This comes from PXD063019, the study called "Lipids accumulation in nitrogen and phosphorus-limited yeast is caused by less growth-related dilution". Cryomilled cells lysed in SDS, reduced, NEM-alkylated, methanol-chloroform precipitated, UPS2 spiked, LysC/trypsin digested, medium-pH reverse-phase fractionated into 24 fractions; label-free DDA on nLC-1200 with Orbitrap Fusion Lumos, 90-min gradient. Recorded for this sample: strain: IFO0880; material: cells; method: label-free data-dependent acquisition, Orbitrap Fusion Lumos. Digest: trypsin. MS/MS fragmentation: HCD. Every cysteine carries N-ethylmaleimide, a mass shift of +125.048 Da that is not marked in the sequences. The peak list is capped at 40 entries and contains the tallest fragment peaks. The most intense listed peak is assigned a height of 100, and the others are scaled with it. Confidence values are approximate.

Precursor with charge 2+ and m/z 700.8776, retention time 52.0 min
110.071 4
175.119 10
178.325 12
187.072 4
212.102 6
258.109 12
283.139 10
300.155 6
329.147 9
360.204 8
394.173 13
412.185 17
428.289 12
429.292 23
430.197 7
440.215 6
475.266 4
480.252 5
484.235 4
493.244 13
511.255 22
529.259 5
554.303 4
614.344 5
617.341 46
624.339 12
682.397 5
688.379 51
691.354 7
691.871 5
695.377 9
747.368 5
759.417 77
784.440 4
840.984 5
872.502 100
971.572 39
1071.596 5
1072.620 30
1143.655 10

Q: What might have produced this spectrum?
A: {"EGAATVLAAGSLANR": "confident"}

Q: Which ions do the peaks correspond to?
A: 175.119 (y1), 187.072 (b2), 258.109 (b3), 329.147 (b4), 360.204 (y3), 412.185 (b5-H2O), 430.197 (b5), 511.255 (b6-H2O), 617.341 (y6), 624.339 (b7-H2O), 688.379 (y7), 691.871 (parent-H2O(2+)), 695.377 (b8-H2O), 759.417 (y8), 872.502 (y9), 971.572 (y10), 1072.620 (y11), 1143.655 (y12)

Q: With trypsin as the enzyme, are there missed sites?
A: No missed sites.

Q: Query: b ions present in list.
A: b2, b3, b4 and b5.